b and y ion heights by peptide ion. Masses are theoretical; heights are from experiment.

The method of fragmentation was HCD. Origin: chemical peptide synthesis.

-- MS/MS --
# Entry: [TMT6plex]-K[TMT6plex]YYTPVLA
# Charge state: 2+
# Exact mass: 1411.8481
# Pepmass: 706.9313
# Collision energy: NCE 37
|MZ|Int.|ion|
|:---|:---|:---|
|203.139|10|y2|
|399.260|4|y4|
|507.805|100|b4++|
|556.331|11|b5++|
|587.428|12|b1|
|605.865|43|b6++|
|662.407|5|b7++|
|750.491|8|b2|
|913.555|10|b3|
|1014.602|12|b4|
|1210.724|2|b6|

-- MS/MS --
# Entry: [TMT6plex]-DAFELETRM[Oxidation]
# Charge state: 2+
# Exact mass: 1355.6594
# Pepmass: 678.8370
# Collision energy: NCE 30
|MZ|Int.|ion|
|:---|:---|:---|
|166.053|24|y1|
|322.154|2|y2|
|345.197|84|b1|
|416.234|38|b2|
|423.202|72|y3|
|552.245|2|y4|
|563.303|34|b3|
|596.314|70|b8++|
|665.329|17|y5|
|692.345|100|b4|
|794.371|3|y6|
|805.429|42|b5|
|934.472|78|b6|
|941.440|3|y7|
|1012.477|7|y8|
|1035.520|13|b7|

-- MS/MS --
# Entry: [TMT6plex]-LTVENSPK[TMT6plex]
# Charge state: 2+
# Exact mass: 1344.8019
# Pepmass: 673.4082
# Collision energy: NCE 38
|MZ|Int.|ion|
|:---|:---|:---|
|343.254|38|b1|
|376.276|19|y1|
|444.302|31|b2|
|473.328|65|y2|
|543.370|16|b3|
|560.361|13|y3|
|672.413|21|b4|
|674.403|100|y4|
|786.456|20|b5|
|803.446|13|y5|
|873.488|15|b6|
|902.514|7|y6|
|970.541|1|b7|
|1003.562|12|y7|

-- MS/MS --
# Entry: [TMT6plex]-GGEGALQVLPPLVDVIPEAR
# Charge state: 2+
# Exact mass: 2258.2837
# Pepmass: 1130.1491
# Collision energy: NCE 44
|MZ|Int.|ion|
|:---|:---|:---|
|175.119|30|y1|
|246.156|46|y2|
|287.192|11|b1|
|344.213|11|b2|
|472.251|36|y4|
|473.256|34|b3|
|530.277|41|b4|
|585.336|9|y5|
|601.314|78|b5|
|603.348|2|y11++|
|684.404|53|y6|
|714.398|55|b6|
|799.431|8|y7|
|842.457|100|b7|
|898.499|4|y8|
|941.525|32|b8|
|1011.583|3|y9|
|1054.609|12|b9|
|1108.636|9|y10|
|1205.689|31|y11|
|1318.773|6|y12|
|1417.841|4|y13|
|1545.900|2|y14|
|1658.984|2|y15|
|1787.043|1|y17|

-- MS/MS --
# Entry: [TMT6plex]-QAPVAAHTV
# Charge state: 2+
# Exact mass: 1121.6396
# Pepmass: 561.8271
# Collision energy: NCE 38
|MZ|Int.|ion|
|:---|:---|:---|
|110.071|100|immonium H|
|219.134|6|y2|
|356.193|9|y3|
|358.229|17|b1|
|427.230|1|y4|
|429.266|35|b2|
|452.764|11|b7++|
|498.267|1|y5|
|503.288|16|b8++|
|526.319|3|b3|
|625.387|23|b4|
|696.424|51|b5|
|767.461|72|b6|

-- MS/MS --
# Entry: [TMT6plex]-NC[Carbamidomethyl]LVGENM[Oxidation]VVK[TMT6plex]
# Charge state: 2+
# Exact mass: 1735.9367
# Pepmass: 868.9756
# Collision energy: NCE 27
|MZ|Int.|ion|
|:---|:---|:---|
|344.213|34|b1|
|376.276|100|y1|
|475.344|42|y2|
|504.244|32|b2|
|574.413|17|y3|
|617.328|52|b3|
|716.396|83|b4|
|721.448|5|y4|
|773.418|15|b5|
|835.491|18|y5|
|902.460|35|b6|
|964.534|4|y6|
|1016.503|11|b7|
|1021.555|38|y7|
|1120.623|15|y8|
|1163.539|7|b8|
|1233.707|5|y9|
|1262.607|11|b9|
|1361.675|14|b10|
|1393.738|4|y10|